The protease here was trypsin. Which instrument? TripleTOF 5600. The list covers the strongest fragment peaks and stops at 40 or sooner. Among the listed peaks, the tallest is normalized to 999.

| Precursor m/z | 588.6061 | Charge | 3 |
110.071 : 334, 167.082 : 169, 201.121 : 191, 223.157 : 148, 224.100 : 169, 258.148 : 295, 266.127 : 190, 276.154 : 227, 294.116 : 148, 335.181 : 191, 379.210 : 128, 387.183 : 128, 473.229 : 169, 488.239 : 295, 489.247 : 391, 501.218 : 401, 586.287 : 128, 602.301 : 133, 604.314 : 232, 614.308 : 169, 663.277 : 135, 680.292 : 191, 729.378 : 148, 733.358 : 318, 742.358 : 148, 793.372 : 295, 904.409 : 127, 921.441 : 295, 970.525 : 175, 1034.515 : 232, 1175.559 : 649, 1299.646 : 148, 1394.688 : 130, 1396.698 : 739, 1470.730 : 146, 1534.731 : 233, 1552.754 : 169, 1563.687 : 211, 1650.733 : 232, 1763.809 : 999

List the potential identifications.
- LSS[Phospho]PGAHLQIQM[Oxidation]EEK: firm

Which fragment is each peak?
| m/z | ion |
|---|---|
| 110.07 | imm H |
| 201.12 | b2+ |
| 258.15 | y2-H2O+ |
| 266.13 | internal-GAH |
| 276.15 | y2+ |
| 379.21 | internal-HLQ |
| 387.18 | y3-H2O+ |
| 586.29 | y9++ |
| 663.28 | y5-NH3+ |
| 680.29 | y5+ |
| 729.38 | y6-CH4SO+ |
| 733.36 | y13-H3PO4++ |
| 793.37 | y6+ |
| 904.41 | y7-NH3+ |
| 921.44 | y7+ |
| 970.53 | y8-CH4SO+ |
| 1034.52 | y8+ |
| 1299.65 | y11+ |
| 1396.70 | y12+ |
| 1552.75 | y14-H3PO4+ |
| 1563.69 | y13+ |
| 1650.73 | y14+ |
| 1763.81 | precursor+ |

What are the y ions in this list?
y2, y5, y6, y7, y8, y9, y11, y12, y13 and y14.

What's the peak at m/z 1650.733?
The peak at m/z 1650.733 belongs to y14+, i.e. the last 14 residues (SSPGAHLQIQMEEK), charge 1+.